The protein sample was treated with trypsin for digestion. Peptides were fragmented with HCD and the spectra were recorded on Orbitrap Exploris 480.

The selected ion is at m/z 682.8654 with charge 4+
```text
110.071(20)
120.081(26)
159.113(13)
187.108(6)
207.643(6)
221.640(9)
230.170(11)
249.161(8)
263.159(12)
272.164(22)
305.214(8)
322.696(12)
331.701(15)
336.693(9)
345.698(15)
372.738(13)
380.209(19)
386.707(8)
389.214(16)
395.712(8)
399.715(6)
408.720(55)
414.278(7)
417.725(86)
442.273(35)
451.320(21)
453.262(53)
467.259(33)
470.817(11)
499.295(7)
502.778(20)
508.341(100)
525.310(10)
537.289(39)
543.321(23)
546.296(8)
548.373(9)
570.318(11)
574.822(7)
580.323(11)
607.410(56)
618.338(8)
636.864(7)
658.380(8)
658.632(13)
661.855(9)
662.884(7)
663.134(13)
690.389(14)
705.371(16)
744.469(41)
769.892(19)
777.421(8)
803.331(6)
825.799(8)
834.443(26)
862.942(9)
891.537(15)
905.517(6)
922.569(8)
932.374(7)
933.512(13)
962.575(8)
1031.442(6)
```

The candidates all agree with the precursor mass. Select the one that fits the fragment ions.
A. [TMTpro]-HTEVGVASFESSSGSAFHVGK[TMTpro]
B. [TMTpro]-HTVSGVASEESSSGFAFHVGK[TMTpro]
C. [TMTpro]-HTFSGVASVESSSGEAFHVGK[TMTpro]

Chosen: C ([TMTpro]-HTFSGVASVESSSGEAFHVGK[TMTpro]). Matched b and y ions: 12 for A, 11 for B and 27 for C.

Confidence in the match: highly likely, 90%
Ion assignments: 110.071: imm. H; 120.081: imm. F; 159.113: internal SV-CO; 187.108: internal SV; 221.640: b1^2; 263.159: b2-H2O^2; 272.164: b2^2; 305.214: tag ion; 336.693: b3-H2O^2; 345.698: b3^2; 372.738: y4^2; 380.209: b4-H2O^2; 389.214: b4^2; 408.720: b5-H2O^2; 414.278: a1; 417.725: b5^2; 442.273: b1; 451.320: y1; 467.259: b6^2; 502.778: b7^2; 508.341: y2; 525.310: b2-H2O; 537.289: b8-H2O^2; 543.321: b2; 546.296: b8^2; 574.822: y8^2; 607.410: y3; 618.338: y9^2; 661.855: y10^2; 690.389: b3; 705.371: y11^2; 744.469: y4; 769.892: y12^2; 777.421: b4; 834.443: b5; 862.942: y14^2; 891.537: y5; 905.517: a6; 933.512: b6; 962.575: y6